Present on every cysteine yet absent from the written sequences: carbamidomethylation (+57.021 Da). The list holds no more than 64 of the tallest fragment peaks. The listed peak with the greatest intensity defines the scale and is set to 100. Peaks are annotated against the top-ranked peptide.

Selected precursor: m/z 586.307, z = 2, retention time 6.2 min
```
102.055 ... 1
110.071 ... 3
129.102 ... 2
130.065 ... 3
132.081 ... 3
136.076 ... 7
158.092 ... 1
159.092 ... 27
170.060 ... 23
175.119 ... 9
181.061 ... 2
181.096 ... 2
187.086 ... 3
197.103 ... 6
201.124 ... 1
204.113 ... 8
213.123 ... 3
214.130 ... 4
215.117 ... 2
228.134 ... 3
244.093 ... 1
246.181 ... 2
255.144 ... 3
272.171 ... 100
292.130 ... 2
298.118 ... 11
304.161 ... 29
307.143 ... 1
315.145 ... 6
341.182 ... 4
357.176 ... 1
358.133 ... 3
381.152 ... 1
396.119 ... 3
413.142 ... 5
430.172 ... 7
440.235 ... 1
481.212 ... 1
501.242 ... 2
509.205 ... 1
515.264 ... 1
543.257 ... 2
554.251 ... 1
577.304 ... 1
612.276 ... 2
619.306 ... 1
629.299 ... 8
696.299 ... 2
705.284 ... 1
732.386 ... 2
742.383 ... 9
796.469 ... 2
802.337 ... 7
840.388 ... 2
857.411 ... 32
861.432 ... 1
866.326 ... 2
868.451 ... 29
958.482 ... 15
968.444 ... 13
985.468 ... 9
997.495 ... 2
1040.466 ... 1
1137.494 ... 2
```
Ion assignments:
175.119	y1
304.161	y2
619.306	y5
732.386	y6
861.432	y7
958.482	y8
214.130	b2
868.451	b8
997.495	b9
158.092	y1-NH3
197.103	b2-NH3
577.304	p-H2O²⁺
102.055	immonium E
Assignment: GRPEISLDER
Posterior probability: 0.99
Other candidates: -
Formula: C48H82N16O18
Matched intensity: 23%
Cleavages seen: 6 of 9
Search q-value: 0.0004
Residues the ladder does not order: G1-R2, S6-D8

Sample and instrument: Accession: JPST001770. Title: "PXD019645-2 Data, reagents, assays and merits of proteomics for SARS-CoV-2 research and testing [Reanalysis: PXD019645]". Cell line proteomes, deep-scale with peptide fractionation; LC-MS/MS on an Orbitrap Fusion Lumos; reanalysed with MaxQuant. Proteins were cut into peptides with trypsin. Spectrometer: Orbitrap Fusion Lumos.